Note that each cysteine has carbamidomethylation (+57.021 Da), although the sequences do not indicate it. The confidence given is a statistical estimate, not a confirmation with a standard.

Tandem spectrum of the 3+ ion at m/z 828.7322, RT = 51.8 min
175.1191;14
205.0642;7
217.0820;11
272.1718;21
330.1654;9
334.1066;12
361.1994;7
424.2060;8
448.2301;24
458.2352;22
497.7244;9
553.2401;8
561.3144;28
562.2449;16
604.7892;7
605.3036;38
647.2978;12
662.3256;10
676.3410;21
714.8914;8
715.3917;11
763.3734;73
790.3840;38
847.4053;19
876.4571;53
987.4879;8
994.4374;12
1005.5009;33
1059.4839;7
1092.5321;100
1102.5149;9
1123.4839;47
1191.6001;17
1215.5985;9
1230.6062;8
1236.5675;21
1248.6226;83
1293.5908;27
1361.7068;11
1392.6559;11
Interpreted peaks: y1 +R (175.12) | y2 +W (361.20) | y3 +S (448.23) | y4 +I (561.31) | y5 +D (676.34) | y6 +S (763.37) | y7 +I (876.46) | y8 +E (1005.50) | y9 +S (1092.53) | y10 +V (1191.60) | y11 +G (1248.62) | y12 +I (1361.71) | b4 (458.24) | b5 +F (605.30) | b6 +G (662.33) | b7 +Q (790.38) | b8 +G (847.41) | b8 2+ (424.21) | b9 +M(ox) (994.44) | b9 2+ (497.72) | b10 +E (1123.48) | b10 2+ (562.24) | b11 +I (1236.57) | b12 +G (1293.59) | b12 2+ (647.30) | b13 +V (1392.66) | y8-H2O (987.49) | y11-H2O (1230.61) | b10-CH4SO (1059.48) | b10-H2O 2+ (553.24) | int(GM(ox)) (205.06) | int(SE) (217.08) | int(SEI) (330.17) | int(GM(ox)E) (334.11)
Candidates:
1) RDSVFGQGM(ox)EIGVSEISDISWR (99%)
Mods: oxidation on M9
Chemical formula: C106H166N30O37S
Calculated monoisotopic mass: 2483.1751 Da
Share of listed intensity explained: 93%
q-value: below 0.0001
Taxon: Cupriavidus necator
Precursor neutral mass: 2483.175 Da
Residues whose order the peaks leave open: R1-V4

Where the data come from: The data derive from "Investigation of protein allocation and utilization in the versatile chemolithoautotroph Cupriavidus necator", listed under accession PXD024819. The biological material was derived from Cupriavidus necator H16. The sample: strain: H16 (DSM 428); genome: GCA_000009285.2; material: whole cells; setting: chemostat steady state; medium: minimal medium, ammonium limitation (fructose carbon source); dilution rate: 0.20 per hour. Protease: trypsin. The fragmentation method was HCD, and the measurements were made on Q Exactive HF.